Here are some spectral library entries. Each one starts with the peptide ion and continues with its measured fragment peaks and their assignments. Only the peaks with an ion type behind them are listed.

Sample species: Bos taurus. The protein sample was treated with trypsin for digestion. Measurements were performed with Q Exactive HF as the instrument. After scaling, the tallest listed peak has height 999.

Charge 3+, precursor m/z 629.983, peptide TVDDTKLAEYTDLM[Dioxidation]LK
[130.086, 45] y1-17
[136.076, 86] immonium Y
[147.113, 60] y1
[173.128, 999] a2
[201.124, 185] b2
[230.149, 79] int TK
[260.197, 66] y2
[423.226, 30] y3
[536.312, 66] y4
[651.333, 34] y5
[752.381, 56] y6
[844.419, 126] y14^2+
[915.452, 54] y7
[1115.534, 137] y9
[1228.615, 95] y10
Chance of being right: 90%

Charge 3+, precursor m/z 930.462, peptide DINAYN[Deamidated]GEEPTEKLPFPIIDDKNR
[201.123, 856] a2
[229.118, 361] b2
[343.160, 855] b3
[349.153, 184] int NAY
[414.198, 572] b4
[417.255, 271] y3
[456.243, 160] int PTEK
[485.766, 479] y8^2+
[532.284, 160] y4
[569.331, 138] int PTEKL
[760.390, 153] y6
[891.983, 302] y15^2+
[970.532, 601] y8
[1049.536, 367] y18^2+
[1098.537, 130] y19-17^2+
[1107.075, 479] y19^2+
[1180.079, 152] y20-17^2+
[1188.599, 463] y20^2+
[1214.655, 999] y10
[1224.104, 171] y21^2+
[1327.742, 163] y11
Chance of being right: 98%